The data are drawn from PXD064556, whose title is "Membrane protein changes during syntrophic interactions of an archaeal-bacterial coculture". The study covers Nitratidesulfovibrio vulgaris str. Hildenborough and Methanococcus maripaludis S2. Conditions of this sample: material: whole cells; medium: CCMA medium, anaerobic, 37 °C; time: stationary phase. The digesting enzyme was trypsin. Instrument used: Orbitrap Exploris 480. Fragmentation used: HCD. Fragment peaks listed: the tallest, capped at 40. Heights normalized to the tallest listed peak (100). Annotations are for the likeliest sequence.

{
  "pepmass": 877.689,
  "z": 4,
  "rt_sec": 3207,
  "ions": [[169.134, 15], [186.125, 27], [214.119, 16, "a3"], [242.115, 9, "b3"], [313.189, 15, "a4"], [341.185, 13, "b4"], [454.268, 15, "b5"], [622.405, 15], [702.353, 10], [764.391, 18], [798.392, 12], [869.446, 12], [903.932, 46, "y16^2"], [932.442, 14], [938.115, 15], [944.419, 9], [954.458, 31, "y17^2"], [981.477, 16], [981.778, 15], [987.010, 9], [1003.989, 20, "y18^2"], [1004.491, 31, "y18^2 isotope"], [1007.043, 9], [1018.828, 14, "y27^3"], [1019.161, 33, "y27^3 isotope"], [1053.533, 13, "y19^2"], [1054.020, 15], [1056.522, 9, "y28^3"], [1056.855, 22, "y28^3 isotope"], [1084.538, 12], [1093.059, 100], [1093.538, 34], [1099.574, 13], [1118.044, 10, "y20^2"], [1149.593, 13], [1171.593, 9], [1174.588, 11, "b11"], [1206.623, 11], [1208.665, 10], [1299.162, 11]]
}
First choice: SGPVLLEPIMDVEVVTPDEYLGDVMGDLNGRR with a sodium ion in place of a proton (+21.982 Da); the site is not settled
ID confidence: 40%
Not ruled out: something unlisted - 60%